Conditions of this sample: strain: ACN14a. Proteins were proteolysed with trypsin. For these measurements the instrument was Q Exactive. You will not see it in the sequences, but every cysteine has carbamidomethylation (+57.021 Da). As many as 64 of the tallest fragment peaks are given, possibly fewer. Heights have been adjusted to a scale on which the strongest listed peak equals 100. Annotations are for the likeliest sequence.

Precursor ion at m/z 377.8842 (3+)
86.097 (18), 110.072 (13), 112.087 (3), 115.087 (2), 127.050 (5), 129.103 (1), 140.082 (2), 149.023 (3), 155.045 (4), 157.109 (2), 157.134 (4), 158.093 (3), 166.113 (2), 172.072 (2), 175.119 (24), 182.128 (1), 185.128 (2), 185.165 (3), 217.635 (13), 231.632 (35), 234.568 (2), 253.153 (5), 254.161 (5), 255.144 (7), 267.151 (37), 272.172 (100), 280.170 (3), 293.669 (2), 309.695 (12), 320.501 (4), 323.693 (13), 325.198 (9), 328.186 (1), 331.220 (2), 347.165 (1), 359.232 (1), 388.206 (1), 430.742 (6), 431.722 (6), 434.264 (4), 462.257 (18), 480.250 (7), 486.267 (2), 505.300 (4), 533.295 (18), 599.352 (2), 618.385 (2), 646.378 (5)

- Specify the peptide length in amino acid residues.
  Number of residues: 10.

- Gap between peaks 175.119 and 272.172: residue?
  Observed 97.053, residue mass 97.053, matched to proline (P).

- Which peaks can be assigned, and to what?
  y1 +R at 175.119, y2 +P at 272.172, y4 +VD at 486.267, y5 +L at 599.352, b2 +RP at 254.161, b3 +A at 325.198, b4 +H at 462.257, b4^2 at 231.632, b5 +A at 533.295, b5^2 at 267.151, b6 +L at 646.378, b6^2 at 323.693, b8^2 +VD at 430.742, y1-H2O at 157.109, y1-NH3 at 158.093, y2-NH3 at 255.144, a4 at 434.264, a5 at 505.300, a6 at 618.385, internal AL-CO at 157.134, internal AL at 185.128, internal LVD at 328.186, imm(L/I) at 86.097, imm(H) at 110.072, imm(R-NH3) at 112.087

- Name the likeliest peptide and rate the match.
  RPAHALVDPR
Confidence in the match: 0.99